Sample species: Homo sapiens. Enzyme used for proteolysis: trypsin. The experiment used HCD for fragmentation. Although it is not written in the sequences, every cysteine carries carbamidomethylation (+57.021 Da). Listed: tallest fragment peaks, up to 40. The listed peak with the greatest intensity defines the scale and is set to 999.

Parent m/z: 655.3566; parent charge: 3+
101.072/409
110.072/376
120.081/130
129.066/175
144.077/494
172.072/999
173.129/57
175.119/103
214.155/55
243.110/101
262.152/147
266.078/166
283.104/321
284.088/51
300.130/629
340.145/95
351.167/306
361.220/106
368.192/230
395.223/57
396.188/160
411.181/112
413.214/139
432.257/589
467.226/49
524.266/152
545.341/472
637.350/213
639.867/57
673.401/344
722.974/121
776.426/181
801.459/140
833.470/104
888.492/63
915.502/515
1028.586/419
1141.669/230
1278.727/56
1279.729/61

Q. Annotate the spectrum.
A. y1 +R at 175.119, y2 +S at 262.152, y3 +V at 361.220, y4 +A at 432.257, y5 +I at 545.341, y6 +Q at 673.401, y7 +Q at 801.459, y8 +N at 915.502, y9 +I at 1028.586, y10 +L at 1141.669, y11 +H at 1278.727, y11(2+) at 639.867, y14(2+) +AMA at 776.426, b1 +[Carbamyl]-Q at 172.072, b2 +Q at 300.130, b3 +I at 413.214, y16-NH3(2+) at 888.492, b2-NH3 at 283.104, b3-NH3 at 396.188, b4-NH3 at 467.226, a1 at 144.077, NQ internal at 243.110, MAH internal at 340.145, AMAH internal at 411.181, imm Q at 101.072, imm H at 110.072, y11 isotope at 1279.729

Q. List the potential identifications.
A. [Carbamyl]-QQIAMAHLINQQIAVSR
Match confidence: 0.99